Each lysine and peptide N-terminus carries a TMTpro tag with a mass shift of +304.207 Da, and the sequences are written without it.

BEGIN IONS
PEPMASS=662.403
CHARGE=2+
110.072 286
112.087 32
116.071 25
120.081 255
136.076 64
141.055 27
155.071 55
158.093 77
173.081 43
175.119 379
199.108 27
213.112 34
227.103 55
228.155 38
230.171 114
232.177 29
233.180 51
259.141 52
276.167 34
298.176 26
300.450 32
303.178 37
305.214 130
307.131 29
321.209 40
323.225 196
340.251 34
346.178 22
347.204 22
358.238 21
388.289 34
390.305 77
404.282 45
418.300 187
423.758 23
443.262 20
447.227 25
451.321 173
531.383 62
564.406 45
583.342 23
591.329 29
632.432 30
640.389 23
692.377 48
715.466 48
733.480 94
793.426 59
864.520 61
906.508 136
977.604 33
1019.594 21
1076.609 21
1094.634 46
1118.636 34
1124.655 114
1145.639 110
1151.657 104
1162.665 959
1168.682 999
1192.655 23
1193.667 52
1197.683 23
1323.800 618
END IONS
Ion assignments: y1 +R (175.119), y2 +T (276.167), y3 +A (347.204), y5 +ML (591.329), y6 +T (692.377), y7 +T (793.426), y8 +L (906.508), b1 +I (418.300), b2 +L (531.383), b3 +T (632.432), b4 +T (733.480), b5 +M (864.520), b6 +L (977.604), y1-NH3 (158.093), y2-NH3 (259.141), y4-NH3 (443.262), b4-H2O (715.466), a1 (390.305), precursor (1323.800), int TML (346.178), int LTTM (447.227), immonium R-NH3 (112.087), intact tag (305.214)
First choice: ILTTMLATR
Estimated confidence: very strong
Calculated monoisotopic mass: 1322.7916 Da | Matched intensity: 34% | Cleavages seen: 8 of 8 | Neutral mass: 1322.791 Da | Termini: one end was not made by the enzyme

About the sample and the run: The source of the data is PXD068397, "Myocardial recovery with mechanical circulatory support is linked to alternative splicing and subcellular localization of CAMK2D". The sample was obtained from Homo sapiens. Enzyme: trypsin. Note that the instrument was Q Exactive HF-X. The software merged each recognised isotope cluster into one peak at charge 1.